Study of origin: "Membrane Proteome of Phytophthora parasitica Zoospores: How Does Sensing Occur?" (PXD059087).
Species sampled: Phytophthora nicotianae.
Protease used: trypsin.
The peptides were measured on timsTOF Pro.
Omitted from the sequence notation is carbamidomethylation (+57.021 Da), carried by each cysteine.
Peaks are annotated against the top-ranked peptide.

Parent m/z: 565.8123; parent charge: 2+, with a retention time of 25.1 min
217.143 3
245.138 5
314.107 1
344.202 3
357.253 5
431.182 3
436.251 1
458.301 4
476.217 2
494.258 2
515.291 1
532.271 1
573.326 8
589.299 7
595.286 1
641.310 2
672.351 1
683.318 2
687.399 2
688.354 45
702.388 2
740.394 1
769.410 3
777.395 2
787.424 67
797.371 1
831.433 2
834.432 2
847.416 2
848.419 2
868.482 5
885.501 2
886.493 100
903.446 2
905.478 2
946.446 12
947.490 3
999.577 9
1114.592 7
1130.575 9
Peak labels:
m/z 344.20: b3
m/z 357.25: y3
m/z 431.18: int VN(+0.98)DT
m/z 458.30: y4
m/z 573.33: y5
m/z 688.35: y6
m/z 769.41: y7-H2O
m/z 787.42: y7
m/z 868.48: y8-H2O
m/z 886.49: y8
m/z 999.58: y9
Rank 1: MIVVN(+0.98)DTPIK
Confidence: 99%
Modifications: deamidation on N5 | Molecular formula: C50H87N11O16S | Calculated monoisotopic mass: 1129.6053 Da | Precursor mass error: +4.2 ppm | Matched intensity: 76% | Bonds covered: 7 of 9 | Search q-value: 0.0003 | Precursor neutral mass: 1129.610 Da